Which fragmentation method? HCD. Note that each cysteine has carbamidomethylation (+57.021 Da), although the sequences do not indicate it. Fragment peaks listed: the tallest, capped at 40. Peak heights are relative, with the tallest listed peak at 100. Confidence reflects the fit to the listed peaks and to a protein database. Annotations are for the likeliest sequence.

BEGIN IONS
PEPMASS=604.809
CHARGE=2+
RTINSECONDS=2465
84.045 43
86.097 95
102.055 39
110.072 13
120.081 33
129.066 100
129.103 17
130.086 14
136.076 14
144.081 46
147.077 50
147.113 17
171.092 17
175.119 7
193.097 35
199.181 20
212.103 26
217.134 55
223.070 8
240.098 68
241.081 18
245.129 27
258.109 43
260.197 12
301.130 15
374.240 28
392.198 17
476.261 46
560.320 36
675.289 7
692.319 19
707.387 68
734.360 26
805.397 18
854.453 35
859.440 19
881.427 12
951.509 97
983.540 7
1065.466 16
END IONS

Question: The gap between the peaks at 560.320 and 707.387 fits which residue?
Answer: The step is 147.067; phenylalanine (F) has residue mass 147.068 and matches it.

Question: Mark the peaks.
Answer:
147.113: y1
260.197: y2
374.240: y3
560.320: y4
707.387: y5
854.453: y6
951.509: y7
476.261: y7²⁺
258.109: b2
129.103: y1-H2O
130.086: y1-NH3
240.098: b2-H2O
241.081: b2-NH3
102.055: a1
217.134: int. PF-CO
245.129: int. PF
301.130: int. WN
392.198: int. PFF
692.319: int. PFFWN
84.045: imm E-H2O
86.097: imm L/I
120.081: imm F

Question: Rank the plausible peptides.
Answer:
  EQPFFWNIK 0.99

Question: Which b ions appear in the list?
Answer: b2.

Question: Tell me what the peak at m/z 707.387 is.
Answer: That peak, m/z 707.387, is y5: the last 5 residues (FWNIK), charge 1+.

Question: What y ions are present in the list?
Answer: y1, y2, y3, y4, y5, y6 and y7.